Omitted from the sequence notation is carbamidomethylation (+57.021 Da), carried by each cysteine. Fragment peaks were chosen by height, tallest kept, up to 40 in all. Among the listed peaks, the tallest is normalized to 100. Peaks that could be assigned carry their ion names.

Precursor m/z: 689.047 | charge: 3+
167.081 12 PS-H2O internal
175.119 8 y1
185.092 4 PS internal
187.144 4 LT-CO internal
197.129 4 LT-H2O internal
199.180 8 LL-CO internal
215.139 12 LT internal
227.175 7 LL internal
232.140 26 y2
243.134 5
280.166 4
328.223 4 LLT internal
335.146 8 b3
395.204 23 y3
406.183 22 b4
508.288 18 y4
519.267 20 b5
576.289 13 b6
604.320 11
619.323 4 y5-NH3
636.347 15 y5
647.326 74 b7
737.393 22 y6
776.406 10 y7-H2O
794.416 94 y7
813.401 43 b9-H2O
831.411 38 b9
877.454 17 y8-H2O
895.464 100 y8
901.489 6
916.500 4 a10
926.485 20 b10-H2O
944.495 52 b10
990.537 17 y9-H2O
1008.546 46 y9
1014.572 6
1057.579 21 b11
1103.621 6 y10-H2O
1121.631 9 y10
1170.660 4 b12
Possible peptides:
* (+43.01)-GPHALGAPSLLLTGTQLYGR	firm, 99%
Formula: C92H149N27O27 | Protein match: Integrin alpha-IIb (ITGA2B, P08514) | Residues: 367-386 | Organism: Homo sapiens | Measured neutral mass: 2064.119 Da | Residues whose order the peaks leave open: G1-H3, P8-S9

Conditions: Taxon: Homo sapiens. Sample details: clinical group: histologically normal; time: adult; material: platelets; extract: basic reversed-phase peptide fractionation; method: basic reversed-phase fractionation, LTQ Orbitrap Velos; fraction: 03. Digested with trypsin. Dissociation method: HCD.